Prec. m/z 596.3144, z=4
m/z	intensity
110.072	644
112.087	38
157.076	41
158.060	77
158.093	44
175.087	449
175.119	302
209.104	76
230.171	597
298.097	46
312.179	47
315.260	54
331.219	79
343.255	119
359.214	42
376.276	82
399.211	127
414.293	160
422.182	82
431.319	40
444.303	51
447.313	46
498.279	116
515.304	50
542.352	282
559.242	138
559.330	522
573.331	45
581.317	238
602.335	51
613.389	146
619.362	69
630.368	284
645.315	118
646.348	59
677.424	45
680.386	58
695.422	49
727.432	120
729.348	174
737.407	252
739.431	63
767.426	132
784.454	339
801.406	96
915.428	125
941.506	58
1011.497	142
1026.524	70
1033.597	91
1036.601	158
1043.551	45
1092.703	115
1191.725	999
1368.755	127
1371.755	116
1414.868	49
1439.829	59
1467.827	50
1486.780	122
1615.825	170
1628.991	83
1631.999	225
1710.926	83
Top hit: [+229.1629]-TLDAHEDK[+229.1629]VWGLHC[+57.0215]SR, probability 99%
Formula: C98[13C]8H166N28[15N]2O30S
Monoisotopic mass: 2381.2316 Da
Mass error: -1.3 ppm
Explained intensity: 45%
Backbone bonds with an ion: 14 of 15
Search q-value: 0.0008
Organism: Homo sapiens
Observed mass: 2381.228 Da
Ions assigned:
* 110.072 = imm(H)
* 112.087 = imm(R-17)
* 158.093 = y1-17
* 175.119 = y1
* 230.171 = cleaved tag
* 331.219 = b1
* 422.182 = y3
* 444.303 = b2
* 559.242 = y4
* 559.330 = b3
* 602.335 = int. EDK[+229.1629]
* 630.368 = b4
* 729.348 = y6
* 739.431 = a5
* 767.426 = b5
* 915.428 = y7
* 1011.497 = b7
* 1026.524 = y15^2
* 1368.755 = b8
* 1371.755 = y9
* 1439.829 = a9
* 1467.827 = b9
* 1486.780 = y10
* 1615.825 = y11
* 1710.926 = b11

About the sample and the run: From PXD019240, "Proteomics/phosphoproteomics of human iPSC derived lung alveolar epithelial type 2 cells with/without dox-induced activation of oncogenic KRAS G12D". Taxonomy: Homo sapiens. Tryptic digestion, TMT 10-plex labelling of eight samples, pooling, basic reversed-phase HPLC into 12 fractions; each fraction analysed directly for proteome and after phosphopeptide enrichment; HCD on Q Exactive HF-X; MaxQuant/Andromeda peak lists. The sample: strain: iPSC line with NKX2-1 GFP and SFTPC tdTomato reporters; material: iPSC-derived alveolar epithelial type 2 cells; genotype: doxycycline-inducible KRAS G12D in AAVS1; extract: whole proteome; tmt mix: doxycycline vs vehicle. The peptides come from proteins digested with trypsin. Which instrument? Q Exactive HF-X. The peak lists were processed by MaxQuant, which moves fragments of known charge to their 1+ m/z.